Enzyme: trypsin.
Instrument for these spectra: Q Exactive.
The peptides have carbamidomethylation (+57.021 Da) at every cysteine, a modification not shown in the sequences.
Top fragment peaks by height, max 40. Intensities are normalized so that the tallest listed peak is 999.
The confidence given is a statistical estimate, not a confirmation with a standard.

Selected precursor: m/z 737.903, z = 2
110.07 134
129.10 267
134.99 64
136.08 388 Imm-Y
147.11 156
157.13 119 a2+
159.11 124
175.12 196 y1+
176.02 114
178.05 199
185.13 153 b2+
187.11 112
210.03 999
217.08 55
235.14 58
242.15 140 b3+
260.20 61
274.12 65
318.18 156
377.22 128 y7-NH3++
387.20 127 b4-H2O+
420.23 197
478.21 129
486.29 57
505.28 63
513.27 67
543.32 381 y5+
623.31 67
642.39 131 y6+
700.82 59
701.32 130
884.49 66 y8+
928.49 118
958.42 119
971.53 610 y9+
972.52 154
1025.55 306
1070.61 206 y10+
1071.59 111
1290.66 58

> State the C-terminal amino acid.
Arginine (R).

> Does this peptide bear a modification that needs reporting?
No modifications to list.

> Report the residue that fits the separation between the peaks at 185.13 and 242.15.
The two peaks differ by 57.02; this matches glycine (G), residue mass 57.02.

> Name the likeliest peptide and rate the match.
ALGYVSNQVPAVTR (0.99)